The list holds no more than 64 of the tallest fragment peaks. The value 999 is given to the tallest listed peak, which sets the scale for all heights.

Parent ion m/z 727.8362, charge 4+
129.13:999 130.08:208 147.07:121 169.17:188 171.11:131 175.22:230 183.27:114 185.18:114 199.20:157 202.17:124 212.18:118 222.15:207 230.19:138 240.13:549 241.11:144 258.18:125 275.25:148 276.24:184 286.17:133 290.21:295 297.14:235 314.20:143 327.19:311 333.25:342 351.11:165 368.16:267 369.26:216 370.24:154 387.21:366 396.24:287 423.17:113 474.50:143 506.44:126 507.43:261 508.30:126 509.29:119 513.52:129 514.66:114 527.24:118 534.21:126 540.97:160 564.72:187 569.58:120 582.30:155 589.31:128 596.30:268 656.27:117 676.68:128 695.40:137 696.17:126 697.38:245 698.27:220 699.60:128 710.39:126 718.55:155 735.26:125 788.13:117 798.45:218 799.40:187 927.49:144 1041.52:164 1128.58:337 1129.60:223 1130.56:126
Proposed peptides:
* EKEPTKPLES(ph)PTS(ph)PVSNETTSSFKK (prob. 60%)
* EKEPTKPLESPT(ph)S(ph)PVSNETTSSFKK (prob. 20%)
* EKEPTKPLES(ph)PT(ph)SPVSNETTSSFKK (prob. 10%)
Too few site-determining ions to place the modification firmly.
Measured neutral mass: 2907.316 Da
Peak annotations, taking the likeliest candidate: y1-H2O (129.13), y1 (147.07), a2 (230.19), b2-H2O (240.13), b2 (258.18), y2 (275.25), b3 (387.21), y4 (509.29), y5 (596.30), b6-H2O (695.40), y6 (697.38), y7 (798.45), y8 (927.49), y9 (1041.52), y10 (1128.58), y10 M+1 (1129.60)

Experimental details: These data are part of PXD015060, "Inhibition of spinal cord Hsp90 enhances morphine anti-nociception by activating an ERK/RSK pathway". Taxonomy: Mus musculus. Sample conditions: material: spinal cord lysate; extract: SDS-PAGE gel slice, in-gel trypsin digest. Source instrument: Orbitrap Fusion Lumos. Fragment masses are of low resolution, good to about 0.5 m/z.